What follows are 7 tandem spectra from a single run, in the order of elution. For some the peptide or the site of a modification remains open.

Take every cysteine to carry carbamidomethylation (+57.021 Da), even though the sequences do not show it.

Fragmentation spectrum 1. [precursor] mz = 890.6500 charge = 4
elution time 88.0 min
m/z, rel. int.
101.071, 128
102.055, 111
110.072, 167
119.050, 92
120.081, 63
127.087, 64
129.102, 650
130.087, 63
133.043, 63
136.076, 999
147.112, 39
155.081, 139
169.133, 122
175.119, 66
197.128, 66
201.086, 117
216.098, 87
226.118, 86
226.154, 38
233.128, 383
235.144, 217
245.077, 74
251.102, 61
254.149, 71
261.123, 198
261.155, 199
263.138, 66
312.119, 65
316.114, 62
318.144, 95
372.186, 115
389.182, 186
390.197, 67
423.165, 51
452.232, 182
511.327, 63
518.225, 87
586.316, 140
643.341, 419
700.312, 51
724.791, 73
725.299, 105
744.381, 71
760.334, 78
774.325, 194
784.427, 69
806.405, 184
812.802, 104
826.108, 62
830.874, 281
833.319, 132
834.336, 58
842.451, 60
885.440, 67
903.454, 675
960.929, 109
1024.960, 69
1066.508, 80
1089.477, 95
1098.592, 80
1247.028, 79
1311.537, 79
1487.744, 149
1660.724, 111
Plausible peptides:
1. VYCESDKEYHHVLPYQEAEDYPYGPVENK with an M+1 precursor	90%
Calculated mass: 3557.5722 Da
Bond coverage: 17 of 28
Protein: Nucleosome-remodeling factor subunit BPTF (BPTF, Q12830)
Stretches of unproven order: V1-Y2, E4-H10, P14-Y15, A18-D20, P25-V26
Ions assigned:
136.08: imm(Y)
903.45: y8
129.10: y1-H2O
643.34: y6
233.13: int PY-CO
830.87: b13++
235.14: a2
261.16: y2
261.12: int PY
774.33: b12++
389.18: int PYQ
806.41: y7
452.23: y8++
110.07: imm(H)
586.32: y5
155.08: int GP
101.07: imm(Q)
169.13: int PV-CO
201.09: int EA
372.19: y3-H2O
1660.72: b13
102.06: imm(E)
960.93: b15++
725.30: b11++ 13C
1089.48: b17++
318.14: int PYG
518.23: int PYQE
1066.51: y9
1311.54: b10
1247.03: b20++
245.08: int ED
724.79: b11++
254.15: int GPV
1024.96: b16++
390.20: y3
885.44: y8-H2O
263.14: b2
197.13: int PV
127.09: int GP-CO
133.04: imm(C(cam))
130.09: y1-NH3
316.11: int AED
423.17: b3
147.11: y1

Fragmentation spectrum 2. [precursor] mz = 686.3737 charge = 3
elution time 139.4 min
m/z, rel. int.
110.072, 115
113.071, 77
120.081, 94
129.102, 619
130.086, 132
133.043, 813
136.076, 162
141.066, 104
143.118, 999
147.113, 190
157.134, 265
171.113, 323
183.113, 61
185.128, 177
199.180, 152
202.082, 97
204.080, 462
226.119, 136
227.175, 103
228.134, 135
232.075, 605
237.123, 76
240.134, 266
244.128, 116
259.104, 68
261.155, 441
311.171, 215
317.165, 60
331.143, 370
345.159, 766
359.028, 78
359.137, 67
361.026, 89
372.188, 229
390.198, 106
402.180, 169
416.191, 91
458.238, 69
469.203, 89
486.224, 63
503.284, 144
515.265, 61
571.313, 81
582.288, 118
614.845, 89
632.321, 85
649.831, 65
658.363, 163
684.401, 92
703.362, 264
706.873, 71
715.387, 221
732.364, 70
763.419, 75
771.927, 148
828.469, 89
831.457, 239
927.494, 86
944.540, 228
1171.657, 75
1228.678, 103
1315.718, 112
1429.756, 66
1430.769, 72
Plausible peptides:
1. AVCALLNSGGGIIKAEIENK	99%
Calculated mass: 2056.0987 Da
Bond coverage: 16 of 19
Protein: Schlafen family member 5 (SLFN5, Q08AF3)
Stretches of unproven order: A1-V2, G10-I12
Ions assigned:
143.12: a2
133.04: imm(C(cam))
345.16: int CAL
129.10: y1-H2O
232.08: int CA
204.08: int CA-CO
261.16: y2
331.14: b3
171.11: b2
157.13: int AL-CO
703.36: y6
831.46: y7
372.19: y3-H2O
944.54: y8
715.39: y14++
147.11: y1
185.13: int AL
402.18: b4
658.36: y13++
199.18: int LL-CO
771.93: y15++
503.28: y4
228.13: int LN
130.09: y1-NH3
244.13: y2-NH3
1315.72: y13
390.20: y3
227.18: int LL
1228.68: y12
202.08: int NS
828.47: y16++
614.85: y12++
632.32: y5
763.42: y15-NH3++
1171.66: y11
1430.77: y14 13C
706.87: y14-NH3++
259.10: int NSG
1429.76: y14
515.27: b5

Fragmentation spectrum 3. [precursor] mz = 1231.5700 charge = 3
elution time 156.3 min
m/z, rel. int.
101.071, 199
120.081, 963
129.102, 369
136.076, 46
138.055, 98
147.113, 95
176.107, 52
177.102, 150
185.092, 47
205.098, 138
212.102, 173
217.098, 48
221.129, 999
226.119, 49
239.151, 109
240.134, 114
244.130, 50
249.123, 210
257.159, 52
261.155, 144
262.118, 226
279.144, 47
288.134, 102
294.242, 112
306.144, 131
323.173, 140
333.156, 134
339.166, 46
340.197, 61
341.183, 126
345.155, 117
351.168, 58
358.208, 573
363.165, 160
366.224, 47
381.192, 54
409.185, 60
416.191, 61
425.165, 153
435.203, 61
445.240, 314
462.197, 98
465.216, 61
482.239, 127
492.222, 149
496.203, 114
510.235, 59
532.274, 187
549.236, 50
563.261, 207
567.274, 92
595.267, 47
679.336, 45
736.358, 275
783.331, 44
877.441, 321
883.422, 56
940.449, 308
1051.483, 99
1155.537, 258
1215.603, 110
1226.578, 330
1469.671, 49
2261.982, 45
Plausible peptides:
1. TFGGFASSSFGEQKPTGTFSSGGGSVASQGFGFSSPNK with an M+1 precursor	85%
2. TFGGFASSSFGEQ[+0.9840]KPTGTFSSGGGSVASQGFGFSSPNK	5%
Calculated mass: 3690.6863 Da
Bond coverage: 15 of 37
Protein: Nuclear pore complex protein Nup214 (NUP214, P35658)
Stretches of unproven order: T1-F2, A6-V26, S28-Q29
Ions assigned under the best match:
221.13: a2
120.08: imm(F)
358.21: y3
129.10: y1-H2O
1226.58: y12
445.24: y4
940.45: y9
736.36: y7
1155.54: y11
262.12: int FGG
249.12: b2
563.26: b6-H2O
101.07: imm(Q)
532.27: y5
212.10: int PN
363.17: b4
177.10: int FG-CO
492.22: b5-H2O
261.16: y2
205.10: int FG
333.16: int QGF
306.14: b3
482.24: a5
341.18: y3-NH3
345.16: b4-H2O
288.13: b3-H2O
1051.48: y10-NH3
462.20: int FGEQ
147.11: y1
340.20: y3-H2O
409.19: int FGGF
510.24: b5
883.42: y8
257.16: int QK
244.13: y2-NH3
1469.67: b31-H2O++
185.09: int SP
679.34: y6
2261.98: b24-H2O

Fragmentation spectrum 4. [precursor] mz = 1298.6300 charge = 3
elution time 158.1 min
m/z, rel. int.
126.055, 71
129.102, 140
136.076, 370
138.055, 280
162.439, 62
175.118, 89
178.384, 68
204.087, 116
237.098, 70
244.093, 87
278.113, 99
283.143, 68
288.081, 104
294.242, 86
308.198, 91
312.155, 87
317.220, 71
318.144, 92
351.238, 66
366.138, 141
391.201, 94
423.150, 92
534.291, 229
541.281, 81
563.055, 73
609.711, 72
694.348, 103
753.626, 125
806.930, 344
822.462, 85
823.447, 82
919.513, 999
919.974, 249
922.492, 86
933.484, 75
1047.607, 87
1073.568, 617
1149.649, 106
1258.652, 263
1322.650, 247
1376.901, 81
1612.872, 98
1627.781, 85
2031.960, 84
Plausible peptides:
1. GDDYFNYNVQQTSTNPPLPEPGYFTKPPIAAHASR with an M+1 precursor	85%
Calculated mass: 3891.8493 Da
Bond coverage: 9 of 34
Protein: E3 SUMO-protein ligase RanBP2 (RANBP2, P49792)
Stretches of unproven order: G1-D3, Y4-N15, P16-L18, P19-E20, P21-T25, P28-A30, A31-S34
Ions assigned:
919.51: y9
1073.57: y20++
136.08: imm(Y)
806.93: y15++
919.97: y17++
534.29: int PPLPE
288.08: b3
694.35: int PGYFTK
278.11: int NY
1612.87: y15
318.14: int PGY
308.20: int PPL
175.12: y1
1047.61: y10
822.46: y8
541.28: y5

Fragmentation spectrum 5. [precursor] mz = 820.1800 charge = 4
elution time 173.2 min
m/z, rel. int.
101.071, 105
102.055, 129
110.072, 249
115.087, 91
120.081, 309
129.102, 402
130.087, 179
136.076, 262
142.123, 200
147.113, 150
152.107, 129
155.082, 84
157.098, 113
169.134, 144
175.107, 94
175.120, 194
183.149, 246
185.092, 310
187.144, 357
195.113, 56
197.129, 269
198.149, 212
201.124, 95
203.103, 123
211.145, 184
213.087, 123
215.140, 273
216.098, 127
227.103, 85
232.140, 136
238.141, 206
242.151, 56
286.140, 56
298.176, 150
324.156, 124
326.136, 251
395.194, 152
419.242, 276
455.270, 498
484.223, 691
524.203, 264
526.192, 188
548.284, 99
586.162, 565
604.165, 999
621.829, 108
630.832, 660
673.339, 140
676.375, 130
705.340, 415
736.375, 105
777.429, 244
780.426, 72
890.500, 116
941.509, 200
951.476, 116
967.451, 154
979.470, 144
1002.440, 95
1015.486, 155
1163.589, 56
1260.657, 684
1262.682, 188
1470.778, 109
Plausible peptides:
1. LTTTSGVQ[+0.9840]DELHLPLNSPLPGSELTKEPFR	70%
2. LTTTSGVQDELHLPLNSPLPGSELTKEPFR with an M+1 precursor	15%
The 1 Da shift has two readings: isotope or deamidation.
Protein: Integrator complex subunit 6 (INTS6, Q9UL03)
Ions assigned under the best match:
1260.66: y11
630.83: y11++
187.14: a2
120.08: imm(F)
419.24: y3
215.14: b2
197.13: b2-H2O
110.07: imm(H)
777.43: y6
941.51: y17++
175.12: y1
298.18: b3-H2O
676.38: y5
102.06: imm(E)
890.50: y7
1470.78: y13
621.83: y11-H2O++
548.28: y4
1163.59: y10
286.14: int GVQ[+0.9840]

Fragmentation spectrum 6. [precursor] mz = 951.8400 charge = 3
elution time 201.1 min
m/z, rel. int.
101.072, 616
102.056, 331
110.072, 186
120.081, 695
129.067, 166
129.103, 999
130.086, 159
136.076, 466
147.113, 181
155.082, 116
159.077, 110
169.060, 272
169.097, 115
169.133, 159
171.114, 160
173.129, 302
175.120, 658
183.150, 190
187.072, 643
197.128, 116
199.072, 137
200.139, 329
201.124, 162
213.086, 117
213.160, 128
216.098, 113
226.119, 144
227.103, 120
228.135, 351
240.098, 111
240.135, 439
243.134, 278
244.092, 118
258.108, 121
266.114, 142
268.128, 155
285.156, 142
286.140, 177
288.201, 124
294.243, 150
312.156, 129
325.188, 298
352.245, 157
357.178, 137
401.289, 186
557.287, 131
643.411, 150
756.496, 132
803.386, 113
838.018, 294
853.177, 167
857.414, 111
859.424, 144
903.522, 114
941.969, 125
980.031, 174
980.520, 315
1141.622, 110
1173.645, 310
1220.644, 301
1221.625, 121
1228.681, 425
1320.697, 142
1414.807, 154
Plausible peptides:
1. EGVQGPLNVSLSEEGKSQEQILEILR with an M+1 precursor	85%
Calculated mass: 2851.4927 Da
Bond coverage: 9 of 25
Protein: Nucleoprotein TPR (TPR, P12270)
Stretches of unproven order: E1-G2, Q4-V9, S10-K16, S17-Q20, L22-E23
Ions assigned:
175.12: y1
187.07: b2
101.07: imm(Q)
1228.68: y10
102.06: a1
325.19: int PLN
169.06: b2-H2O
401.29: y3
286.14: b3
980.03: y17++
268.13: b3-H2O
643.41: y5
285.16: int GVQ
756.50: y6
288.20: y2
159.08: a2

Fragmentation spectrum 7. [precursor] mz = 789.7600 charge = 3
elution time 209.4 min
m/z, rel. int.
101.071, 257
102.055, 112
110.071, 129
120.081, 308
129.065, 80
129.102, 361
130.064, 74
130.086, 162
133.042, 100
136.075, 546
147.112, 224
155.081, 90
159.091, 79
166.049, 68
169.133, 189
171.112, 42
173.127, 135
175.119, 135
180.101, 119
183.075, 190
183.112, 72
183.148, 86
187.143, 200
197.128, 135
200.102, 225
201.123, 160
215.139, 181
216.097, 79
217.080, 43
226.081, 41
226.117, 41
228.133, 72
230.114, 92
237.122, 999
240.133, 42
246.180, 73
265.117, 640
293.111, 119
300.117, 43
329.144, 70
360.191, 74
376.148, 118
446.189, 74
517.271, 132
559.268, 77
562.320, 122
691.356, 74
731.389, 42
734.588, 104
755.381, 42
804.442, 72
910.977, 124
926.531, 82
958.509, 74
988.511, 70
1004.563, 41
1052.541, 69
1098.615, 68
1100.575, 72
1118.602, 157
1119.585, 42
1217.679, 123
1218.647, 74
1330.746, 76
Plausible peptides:
1. TYLTITDTQLVNSLLEKASEK	90%
Calculated mass: 2366.2581 Da
Bond coverage: 9 of 20
Protein: RRP12-like protein (RRP12, Q5JTH9)
Stretches of unproven order: T1-Y2, L3-Q9, S13-L14, K17-E20
Ions assigned:
237.12: a2
265.12: b2
136.08: imm(Y)
129.10: y1-H2O
101.07: imm(Q)
147.11: y1
130.09: y1-NH3
1118.60: y10
1217.68: y11
562.32: y5
102.06: imm(E)
1330.75: y12
360.19: b3-H2O
446.19: int TDTQ
958.51: b17-H2O++
691.36: y6
804.44: y7
1100.58: y10-H2O
1004.56: y9

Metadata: The sample is from Homo sapiens. Sample details: material: peripheral blood mononuclear cells; treatment: inflammatory stimulation; extract: nuclear proteins; method: Q Exactive LC-MS/MS. Protease: trypsin. Tandem mass spectra were obtained by HCD.